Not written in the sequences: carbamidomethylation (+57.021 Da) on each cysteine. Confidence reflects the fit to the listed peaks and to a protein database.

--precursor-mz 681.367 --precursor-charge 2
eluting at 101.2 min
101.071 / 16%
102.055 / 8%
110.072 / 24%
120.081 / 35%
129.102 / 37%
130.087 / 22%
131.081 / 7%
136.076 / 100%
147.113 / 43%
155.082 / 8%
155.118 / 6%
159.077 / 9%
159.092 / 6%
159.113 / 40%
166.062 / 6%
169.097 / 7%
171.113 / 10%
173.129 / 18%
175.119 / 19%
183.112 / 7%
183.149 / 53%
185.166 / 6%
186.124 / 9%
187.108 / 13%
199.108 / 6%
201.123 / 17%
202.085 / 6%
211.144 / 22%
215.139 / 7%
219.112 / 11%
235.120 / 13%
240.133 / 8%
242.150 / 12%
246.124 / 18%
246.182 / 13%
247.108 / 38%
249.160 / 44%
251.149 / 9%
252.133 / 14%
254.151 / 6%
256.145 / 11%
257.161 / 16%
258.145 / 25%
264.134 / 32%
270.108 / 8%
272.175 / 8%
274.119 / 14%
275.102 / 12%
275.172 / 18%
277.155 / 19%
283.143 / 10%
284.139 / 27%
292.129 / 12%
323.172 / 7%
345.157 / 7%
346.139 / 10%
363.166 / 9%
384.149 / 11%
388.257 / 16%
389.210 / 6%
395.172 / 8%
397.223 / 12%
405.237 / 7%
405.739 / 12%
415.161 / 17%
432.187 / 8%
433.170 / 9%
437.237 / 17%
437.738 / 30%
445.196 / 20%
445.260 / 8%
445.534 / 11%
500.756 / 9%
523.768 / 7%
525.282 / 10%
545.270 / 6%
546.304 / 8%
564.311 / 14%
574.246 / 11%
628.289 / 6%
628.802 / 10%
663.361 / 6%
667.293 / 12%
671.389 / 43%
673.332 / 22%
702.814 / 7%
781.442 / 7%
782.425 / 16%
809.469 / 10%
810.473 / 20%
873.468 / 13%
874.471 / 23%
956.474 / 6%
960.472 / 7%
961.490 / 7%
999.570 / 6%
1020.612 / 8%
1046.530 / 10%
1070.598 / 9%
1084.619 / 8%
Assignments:
y1 +K 147.113
y2 +Q 275.172
y3 +I 388.257
y5 +PW 671.389
y8 +SIQ 999.570
y9 +A 1070.598
b2 +QY 292.129
b3 +A 363.166
y1-18 129.102
y1-17 130.087
y2-18 257.161
y2-17 258.145
y6-17 782.425
b2-18 274.119
b2-17 275.102
b3-18 345.157
b3-17 346.139
b4-18 432.187
b4-17 433.170
b5-18 545.270
b6-18 673.332
a1 101.071
a2 264.134
PWI internal 397.223
IQPW internal 525.282
Imm-Y 136.076
Imm-W 159.092
Call: QYASIQPWIQK (99%)
Elemental formula: C64H96N16O17
Calculated mass: 1360.7139 Da
Matched intensity: 35%
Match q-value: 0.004
Observed mass: 1360.719 Da
Peptide ends: one end was not made by the enzyme
Residues the ladder does not order: Q1-Y2, S4-Q6, P7-W8

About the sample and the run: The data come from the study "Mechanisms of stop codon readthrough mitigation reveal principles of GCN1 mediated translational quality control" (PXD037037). Organisms in this study: Caenorhabditis elegans and Homo sapiens. Digestion: trypsin. The fragmentation method was HCD, and the measurements were made on Q Exactive HF.